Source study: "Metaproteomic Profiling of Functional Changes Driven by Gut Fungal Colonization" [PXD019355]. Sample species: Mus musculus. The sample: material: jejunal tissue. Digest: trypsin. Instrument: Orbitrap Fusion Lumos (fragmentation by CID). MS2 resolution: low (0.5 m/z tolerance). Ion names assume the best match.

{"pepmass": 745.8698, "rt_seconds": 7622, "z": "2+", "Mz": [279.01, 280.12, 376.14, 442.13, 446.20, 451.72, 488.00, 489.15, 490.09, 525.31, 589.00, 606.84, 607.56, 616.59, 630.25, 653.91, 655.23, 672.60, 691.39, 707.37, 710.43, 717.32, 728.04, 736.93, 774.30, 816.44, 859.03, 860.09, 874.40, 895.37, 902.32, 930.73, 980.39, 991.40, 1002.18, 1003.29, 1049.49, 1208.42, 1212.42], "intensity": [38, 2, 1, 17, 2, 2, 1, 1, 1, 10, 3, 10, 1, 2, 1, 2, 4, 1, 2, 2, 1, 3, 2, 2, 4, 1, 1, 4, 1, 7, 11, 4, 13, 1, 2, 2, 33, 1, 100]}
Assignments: y2 = 279.01, y3 = 442.13, y4 = 589.00, y6 = 717.32, b4 = 774.30, b6 = 902.32, b7 = 1049.49, b8 = 1212.42
First choice: [TMT6plex]-WMQVGAFYPY
Est. probability: 99%
PTMs: a TMT 6/10/11-plex tag on the N-terminus
Elemental formula: C71[13C]4H100N13[15N]O16S
Theoretical neutral mass: 1489.7267 Da
Precursor error: -1.1 ppm
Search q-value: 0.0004
Source protein: Sucrase-isomaltase, intestinal (Sis, F8VQM5)
Location: 1536-1545
Species: Mus musculus
Specificity: one end was not made by the enzyme